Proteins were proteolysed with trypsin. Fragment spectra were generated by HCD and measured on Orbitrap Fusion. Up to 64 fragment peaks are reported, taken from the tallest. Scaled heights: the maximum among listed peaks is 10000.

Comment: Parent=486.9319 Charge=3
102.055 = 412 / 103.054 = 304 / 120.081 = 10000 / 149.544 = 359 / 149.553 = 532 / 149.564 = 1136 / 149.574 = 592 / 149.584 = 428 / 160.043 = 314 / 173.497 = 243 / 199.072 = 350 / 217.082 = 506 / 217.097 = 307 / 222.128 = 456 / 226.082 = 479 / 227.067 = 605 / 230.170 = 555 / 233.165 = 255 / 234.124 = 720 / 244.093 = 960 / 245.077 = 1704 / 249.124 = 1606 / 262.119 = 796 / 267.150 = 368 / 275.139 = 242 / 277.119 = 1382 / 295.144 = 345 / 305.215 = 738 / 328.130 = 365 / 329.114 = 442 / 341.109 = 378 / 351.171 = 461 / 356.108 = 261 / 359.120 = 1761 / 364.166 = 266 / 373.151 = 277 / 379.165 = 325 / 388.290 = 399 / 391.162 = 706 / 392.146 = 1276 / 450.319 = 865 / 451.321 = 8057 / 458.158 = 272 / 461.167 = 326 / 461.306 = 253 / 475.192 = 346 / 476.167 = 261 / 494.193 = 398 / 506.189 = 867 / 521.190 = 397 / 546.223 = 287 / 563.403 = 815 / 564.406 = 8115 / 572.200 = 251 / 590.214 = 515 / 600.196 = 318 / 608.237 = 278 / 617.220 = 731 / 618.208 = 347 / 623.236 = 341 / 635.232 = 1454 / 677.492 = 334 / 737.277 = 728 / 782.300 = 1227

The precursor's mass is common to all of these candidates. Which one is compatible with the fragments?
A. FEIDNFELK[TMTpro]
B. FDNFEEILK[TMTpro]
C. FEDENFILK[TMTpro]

C; FEDENFILK[TMTpro].

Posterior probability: 99%
Peaks accounted for: 451.321 -> y1, 564.406 -> y2, 677.492 -> y3, 277.119 -> b2, 392.146 -> b3, 521.190 -> b4, 635.232 -> b5, 782.300 -> b6, 617.220 -> b5-H2O, 618.208 -> b5-NH3, 249.124 -> a2, 217.082 -> ED-CO internal, 226.082 -> EN-H2O internal, 227.067 -> ED-H2O internal, 234.124 -> NF-CO internal, 244.093 -> EN internal, 245.077 -> ED internal, 262.119 -> NF internal, 341.109 -> DEN-H2O internal, 359.120 -> DEN internal, 373.151 -> ENF-H2O internal, 391.162 -> ENF internal, 506.189 -> DENF internal, 102.055 -> imm E, 120.081 -> imm F, 305.215 -> whole tag